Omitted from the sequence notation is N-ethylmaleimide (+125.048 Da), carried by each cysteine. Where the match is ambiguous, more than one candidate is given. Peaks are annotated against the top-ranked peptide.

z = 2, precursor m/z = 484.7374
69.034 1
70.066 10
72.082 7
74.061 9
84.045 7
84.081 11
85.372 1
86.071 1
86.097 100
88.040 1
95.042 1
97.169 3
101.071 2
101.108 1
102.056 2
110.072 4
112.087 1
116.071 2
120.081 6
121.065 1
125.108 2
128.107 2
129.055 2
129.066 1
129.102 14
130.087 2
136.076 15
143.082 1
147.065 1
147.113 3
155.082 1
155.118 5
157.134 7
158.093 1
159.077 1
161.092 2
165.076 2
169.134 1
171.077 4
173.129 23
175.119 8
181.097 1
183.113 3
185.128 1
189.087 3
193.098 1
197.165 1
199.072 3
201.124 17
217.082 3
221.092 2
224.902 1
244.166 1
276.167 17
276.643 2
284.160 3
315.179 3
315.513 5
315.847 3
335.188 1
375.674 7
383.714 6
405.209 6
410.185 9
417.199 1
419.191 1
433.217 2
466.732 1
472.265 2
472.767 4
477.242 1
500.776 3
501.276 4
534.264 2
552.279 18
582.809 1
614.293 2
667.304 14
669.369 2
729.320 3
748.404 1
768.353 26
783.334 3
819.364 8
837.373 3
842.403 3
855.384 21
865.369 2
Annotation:
175.119 y1 +R
276.167 y2 +T
405.209 y3 +E
552.279 y4 +F
276.643 y4(2+)
667.304 y5 +D
768.353 y6 +T
855.384 y7 +S
201.124 b2 +LS
417.199 b4 +TD
158.093 y1-NH3
534.264 y4-H2O
375.674 y6-H2O(2+)
837.373 y7-H2O
419.191 y7-H2O(2+)
183.113 b2-H2O
284.160 b3-H2O
173.129 a2
161.092 internal ST-CO
171.077 internal ST-H2O
189.087 internal ST
199.072 internal TD-H2O
217.082 internal TD
74.061 imm(T)
84.045 imm(E-H2O)
86.097 imm(L/I)
88.040 imm(D)
102.056 imm(E)
112.087 imm(R-NH3)
120.081 imm(F)
Assignment: LSTDFETR
Certainty: secure
Precursor mass error: -0.9 ppm; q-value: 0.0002; Protein: Not1, isoform H (Not1, A0A0B4LEZ3); Organism: Drosophila melanogaster; Observed mass: 967.460 Da

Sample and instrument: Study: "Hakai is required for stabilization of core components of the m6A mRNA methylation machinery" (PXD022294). organism=Drosophila melanogaster. Experimental condition: strain: S2R+; material: cells; genotype: control knockdown (lacZ dsRNA). The peptides result from digestion with trypsin. Fragment spectra were generated by HCD and measured on Q Exactive Plus.